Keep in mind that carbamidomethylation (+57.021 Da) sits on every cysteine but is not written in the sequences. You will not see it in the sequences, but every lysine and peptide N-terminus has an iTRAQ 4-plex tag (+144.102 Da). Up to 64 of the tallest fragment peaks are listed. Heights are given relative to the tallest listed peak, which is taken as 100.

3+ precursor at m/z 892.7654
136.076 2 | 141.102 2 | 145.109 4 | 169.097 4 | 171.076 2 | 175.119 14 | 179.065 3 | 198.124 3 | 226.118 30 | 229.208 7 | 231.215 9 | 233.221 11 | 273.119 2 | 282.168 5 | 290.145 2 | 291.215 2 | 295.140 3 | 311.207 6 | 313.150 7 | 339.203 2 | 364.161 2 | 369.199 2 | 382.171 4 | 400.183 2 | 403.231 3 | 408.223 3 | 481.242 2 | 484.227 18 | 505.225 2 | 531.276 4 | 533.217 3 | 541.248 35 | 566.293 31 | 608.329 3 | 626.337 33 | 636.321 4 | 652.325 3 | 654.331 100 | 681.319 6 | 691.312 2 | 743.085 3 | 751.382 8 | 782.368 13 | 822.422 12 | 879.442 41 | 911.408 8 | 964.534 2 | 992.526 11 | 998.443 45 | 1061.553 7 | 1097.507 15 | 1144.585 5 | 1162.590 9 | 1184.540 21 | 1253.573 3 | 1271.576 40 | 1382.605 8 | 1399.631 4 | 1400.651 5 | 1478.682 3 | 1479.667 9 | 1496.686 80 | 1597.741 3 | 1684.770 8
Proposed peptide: HSDGLPAGISTPQSSVSETDYLDR - 0.50; HSDGIPAGISTPQSSVSETDYLDR - 0.50
Neutral mass: 2675.274 Da
Annotation (first sequence): 136.076 (imm(Y)); 141.102 (int(PA-CO)); 145.109 (whole tag); 169.097 (int(PA)); 175.119 (y1); 198.124 (int(PQ-CO)); 226.118 (int(PQ)); 273.119 (y2-NH3); 282.168 (b1); 290.145 (y2); 295.140 (int(PQS-H2O)); 313.150 (int(PQS)); 339.203 (int(GLPA)); 369.199 (b2); 400.183 (int(PQSS)); 403.231 (y3); 484.227 (b3); 531.276 (b10-H2O++); 541.248 (b4); 566.293 (y4); 626.337 (a5); 636.321 (b5-H2O); 654.331 (b5); 681.319 (y5); 691.312 (y12-H2O++); 751.382 (b6); 782.368 (y6); 822.422 (b7); 879.442 (b8); 911.408 (y7); 964.534 (a9); 992.526 (b9); 998.443 (y8); 1061.553 (b10-H2O); 1097.507 (y9); 1162.590 (b11-H2O); 1184.540 (y10); 1253.573 (y11-H2O); 1271.576 (y11); 1382.605 (y12-NH3); 1399.631 (y12); 1478.682 (y13-H2O); 1479.667 (y13-NH3); 1496.686 (y13); 1597.741 (y14); 1684.770 (y15)

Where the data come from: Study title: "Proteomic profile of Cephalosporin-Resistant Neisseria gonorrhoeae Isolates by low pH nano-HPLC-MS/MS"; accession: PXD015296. This one is from Neisseria gonorrhoeae. Sample details: material: cells; medium: GC agar; time: 20 h growth; extract: whole-cell lysate, tryptic peptides; itraq channels: reference strain ATCC 49226 (114) and three cephalosporin-resistant clinical isolates (115, 116, 117). Digested with trypsin. Instrument used: Q Exactive.